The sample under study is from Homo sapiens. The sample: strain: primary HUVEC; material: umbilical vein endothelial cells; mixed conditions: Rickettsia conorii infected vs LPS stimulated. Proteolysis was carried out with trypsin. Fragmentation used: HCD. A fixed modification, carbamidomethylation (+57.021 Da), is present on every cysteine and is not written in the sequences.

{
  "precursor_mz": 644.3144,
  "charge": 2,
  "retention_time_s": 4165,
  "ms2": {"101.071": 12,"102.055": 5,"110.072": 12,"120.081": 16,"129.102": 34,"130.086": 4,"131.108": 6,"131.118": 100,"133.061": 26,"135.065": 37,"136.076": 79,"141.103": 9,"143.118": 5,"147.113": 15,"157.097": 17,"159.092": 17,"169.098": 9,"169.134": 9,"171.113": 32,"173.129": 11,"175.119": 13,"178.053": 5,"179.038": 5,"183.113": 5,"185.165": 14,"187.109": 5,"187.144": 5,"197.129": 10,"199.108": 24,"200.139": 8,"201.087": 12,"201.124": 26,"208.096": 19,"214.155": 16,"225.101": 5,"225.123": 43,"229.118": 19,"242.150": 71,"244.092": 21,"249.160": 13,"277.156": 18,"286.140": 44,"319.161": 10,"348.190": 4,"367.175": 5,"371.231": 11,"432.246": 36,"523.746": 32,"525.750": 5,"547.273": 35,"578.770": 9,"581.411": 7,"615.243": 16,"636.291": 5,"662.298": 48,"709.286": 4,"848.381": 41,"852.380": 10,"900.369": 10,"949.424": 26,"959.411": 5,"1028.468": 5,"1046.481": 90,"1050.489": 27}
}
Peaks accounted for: 147.113 is y_1 +K | 319.161 is y_3 +GD | 432.246 is y_4 +L | 547.273 is y_5 +D | 662.298 is y_6 +N[Deamidated] | 848.381 is y_7 +W | 949.424 is y_8 +T | 1046.481 is y_9 +P | 523.746 is y_9++ | 242.150 is b_2 +LQ | 129.102 is y_1-H2O | 130.086 is y_1-NH3 | 1028.468 is y_9-H2O | 578.770 is y_10-H2O++ | 225.123 is b_2-NH3 | 214.155 is a_2 | 286.140 is int(DLG) | 615.243 is int(PTWN[Deamidated]D) | 101.071 is imm Q | 159.092 is imm W
Leading candidate: LQPTWN[Deamidated]DLGDK
Reliability: high, 99%
Modifications: deamidation on N6
Theoretical neutral mass: 1286.6143 Da
Precursor error: -0.0 ppm
Bond coverage: 8 of 10
Protein: Thioredoxin domain-containing protein 5 (TXNDC5, Q8NBS9)
Protein positions: 95-105